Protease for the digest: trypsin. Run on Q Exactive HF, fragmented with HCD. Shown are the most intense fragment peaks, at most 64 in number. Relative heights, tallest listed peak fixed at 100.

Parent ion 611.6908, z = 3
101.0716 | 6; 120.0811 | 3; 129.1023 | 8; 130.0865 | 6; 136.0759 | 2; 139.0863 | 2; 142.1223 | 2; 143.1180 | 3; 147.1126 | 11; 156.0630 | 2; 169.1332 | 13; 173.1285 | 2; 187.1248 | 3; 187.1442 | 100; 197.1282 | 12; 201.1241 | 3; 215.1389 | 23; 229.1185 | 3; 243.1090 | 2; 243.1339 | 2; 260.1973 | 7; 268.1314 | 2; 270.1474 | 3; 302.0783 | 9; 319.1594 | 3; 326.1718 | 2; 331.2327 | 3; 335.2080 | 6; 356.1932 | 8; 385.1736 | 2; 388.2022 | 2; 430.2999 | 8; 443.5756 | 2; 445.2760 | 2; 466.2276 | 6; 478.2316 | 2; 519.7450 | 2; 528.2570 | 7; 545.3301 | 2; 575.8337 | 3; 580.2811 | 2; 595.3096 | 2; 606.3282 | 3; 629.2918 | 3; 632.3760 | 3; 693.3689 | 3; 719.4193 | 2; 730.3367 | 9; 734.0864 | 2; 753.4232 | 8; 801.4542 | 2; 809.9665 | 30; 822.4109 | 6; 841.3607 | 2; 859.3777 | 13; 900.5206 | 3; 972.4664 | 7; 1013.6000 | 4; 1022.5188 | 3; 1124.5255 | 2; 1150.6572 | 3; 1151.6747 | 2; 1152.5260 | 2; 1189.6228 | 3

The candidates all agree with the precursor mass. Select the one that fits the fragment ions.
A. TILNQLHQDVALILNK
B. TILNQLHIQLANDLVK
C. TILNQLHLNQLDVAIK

TILNQLHLNQLDVAIK, option C. Matched b and y fragment ions: 8 for A, 9 for B and 13 for C.

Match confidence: 99%
What each peak is:
| m/z | ion |
|---|---|
| 101.0716 | Imm-Q |
| 129.1023 | y1-H2O |
| 130.0865 | y1-NH3 |
| 147.1126 | y1 |
| 187.1442 | a2 |
| 197.1282 | b2-H2O |
| 201.1241 | int(LD-CO) |
| 215.1389 | b2 |
| 229.1185 | int(LD) |
| 243.1090 | int(NQ) |
| 260.1973 | y2 |
| 331.2327 | y3 |
| 356.1932 | int(LNQ) |
| 430.2999 | y4 |
| 545.3301 | y5 |
| 575.8337 | y10²⁺ |
| 632.3760 | y11²⁺ |
| 693.3689 | b12-H2O²⁺ |
| 753.4232 | y13²⁺ |
| 801.4542 | y14-NH3²⁺ |
| 809.9665 | y14²⁺ |
| 900.5206 | y8 |
| 1013.6000 | y9 |
| 1150.6572 | y10 |